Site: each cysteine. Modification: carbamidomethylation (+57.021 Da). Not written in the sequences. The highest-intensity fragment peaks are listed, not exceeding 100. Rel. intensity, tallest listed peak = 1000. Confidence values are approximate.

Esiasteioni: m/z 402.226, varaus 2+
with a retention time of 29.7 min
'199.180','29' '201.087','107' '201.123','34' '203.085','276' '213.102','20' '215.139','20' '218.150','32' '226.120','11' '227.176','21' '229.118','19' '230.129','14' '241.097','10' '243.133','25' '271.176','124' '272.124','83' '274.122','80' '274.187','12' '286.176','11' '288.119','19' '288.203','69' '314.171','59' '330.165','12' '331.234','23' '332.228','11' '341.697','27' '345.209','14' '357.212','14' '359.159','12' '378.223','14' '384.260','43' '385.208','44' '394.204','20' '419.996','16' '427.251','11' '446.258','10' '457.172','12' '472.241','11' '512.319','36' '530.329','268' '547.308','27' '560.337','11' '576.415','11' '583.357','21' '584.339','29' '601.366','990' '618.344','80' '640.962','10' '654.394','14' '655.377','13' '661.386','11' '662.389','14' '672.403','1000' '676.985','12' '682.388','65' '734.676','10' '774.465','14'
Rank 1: MAVLDVR
Estimated confidence: 60%
Precursor neutral mass: 802.437 Da
Explained peaks: 201.123: int. LD-CO; 203.085: b2; 229.118: int. LD; 274.187: y2; 583.357: y5-H2O; 584.339: y5-NH3; 601.366: y5; 654.394: y6-H2O; 655.377: y6-NH3; 672.403: y6

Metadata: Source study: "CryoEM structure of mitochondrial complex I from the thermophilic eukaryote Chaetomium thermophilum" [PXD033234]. The sample originates from Thermochaetoides thermophila. The sample: material: purified mitochondrial complex I. Digestion protease: trypsin. Spectra were recorded on Orbitrap Fusion Lumos using HCD fragmentation.